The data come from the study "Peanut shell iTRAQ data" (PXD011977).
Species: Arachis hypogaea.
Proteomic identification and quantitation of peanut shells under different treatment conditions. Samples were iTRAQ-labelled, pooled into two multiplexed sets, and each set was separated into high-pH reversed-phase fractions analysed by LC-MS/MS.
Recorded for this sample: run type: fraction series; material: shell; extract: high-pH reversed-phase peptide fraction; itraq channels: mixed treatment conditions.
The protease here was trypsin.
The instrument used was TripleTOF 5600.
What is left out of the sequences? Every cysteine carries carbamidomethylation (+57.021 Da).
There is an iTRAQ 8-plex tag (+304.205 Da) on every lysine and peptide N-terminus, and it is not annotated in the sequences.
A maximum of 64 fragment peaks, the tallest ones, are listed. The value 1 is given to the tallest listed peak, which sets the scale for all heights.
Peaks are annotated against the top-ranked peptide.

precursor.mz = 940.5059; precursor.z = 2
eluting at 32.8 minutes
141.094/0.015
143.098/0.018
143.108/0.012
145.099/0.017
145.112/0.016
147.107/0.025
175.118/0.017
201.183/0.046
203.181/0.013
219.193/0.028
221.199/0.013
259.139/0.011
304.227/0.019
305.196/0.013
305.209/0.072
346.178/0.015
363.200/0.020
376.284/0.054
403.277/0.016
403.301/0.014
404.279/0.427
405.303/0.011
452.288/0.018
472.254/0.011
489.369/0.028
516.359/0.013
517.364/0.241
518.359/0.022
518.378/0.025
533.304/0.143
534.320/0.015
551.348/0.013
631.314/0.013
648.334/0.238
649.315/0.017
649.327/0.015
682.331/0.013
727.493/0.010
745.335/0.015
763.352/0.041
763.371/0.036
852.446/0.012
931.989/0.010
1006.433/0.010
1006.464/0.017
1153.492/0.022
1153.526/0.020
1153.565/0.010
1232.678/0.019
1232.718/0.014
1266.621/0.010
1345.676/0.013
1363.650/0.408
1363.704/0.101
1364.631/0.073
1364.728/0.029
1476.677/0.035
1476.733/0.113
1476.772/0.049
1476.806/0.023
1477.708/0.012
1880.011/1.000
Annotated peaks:
mz,ion
175.118,y1 +R
363.200,y3 +ST
533.304,y5 +AV
648.334,y6 +D
763.352,y7 +N[+0.9840]
1006.433,y9 +NE
1153.526,y10 +F
1266.621,y11 +I
1363.650,y12 +P
682.331,y12^2
1476.733,y13 +I
404.279,b1 +V
517.364,b2 +I
727.493,b4 +PI
1232.678,b8
259.139,y2-NH3
346.178,y3-NH3
631.314,y6-NH3
745.335,y7-H2O
376.284,a1
489.369,a2
931.989,precursor-NH3^2
1880.011,precursor
472.254,PIFN internal
Candidates:
#1 VIPIFNEN[+0.9840]DAVSTR (prob. 98%)
Backbone bonds with an ion: 10 of 13
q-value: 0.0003
Measured neutral mass: 1878.997 Da
Order not fixed by the main ion series: N6-E7, A10-V11, S12-T13